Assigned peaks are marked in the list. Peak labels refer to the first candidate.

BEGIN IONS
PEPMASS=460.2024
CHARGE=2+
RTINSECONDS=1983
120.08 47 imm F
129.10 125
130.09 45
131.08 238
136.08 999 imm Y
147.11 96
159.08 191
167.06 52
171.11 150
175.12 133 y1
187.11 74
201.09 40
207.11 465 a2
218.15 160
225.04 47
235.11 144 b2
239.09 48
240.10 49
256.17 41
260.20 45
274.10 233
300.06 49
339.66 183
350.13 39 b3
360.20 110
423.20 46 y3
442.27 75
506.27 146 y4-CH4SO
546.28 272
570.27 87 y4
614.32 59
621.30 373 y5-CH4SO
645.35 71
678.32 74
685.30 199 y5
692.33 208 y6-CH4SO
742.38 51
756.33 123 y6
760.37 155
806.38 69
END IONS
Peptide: YADFTM[Oxidation]R - 0.99
Mods: oxidation on M6 | Elemental formula: C40H58N10O13S | Calculated monoisotopic mass: 918.3906 Da | Precursor error: -0.3 ppm | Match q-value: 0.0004 | Precursor neutral mass: 918.390 Da | Stretches of unproven order: T5-M6

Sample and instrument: The sample derives from Marchantia polymorpha. Experimental condition: run type: fraction series; material: thallus with rhizoids; pooled conditions: Tak-1, Tak-2, Mpfer-1, Mpmri-1; extract: strong cation exchange fractionation; fraction: SCX fraction 7. Peptides were generated by digestion with trypsin. The spectra come from Q Exactive Plus, and fragmentation was by HCD.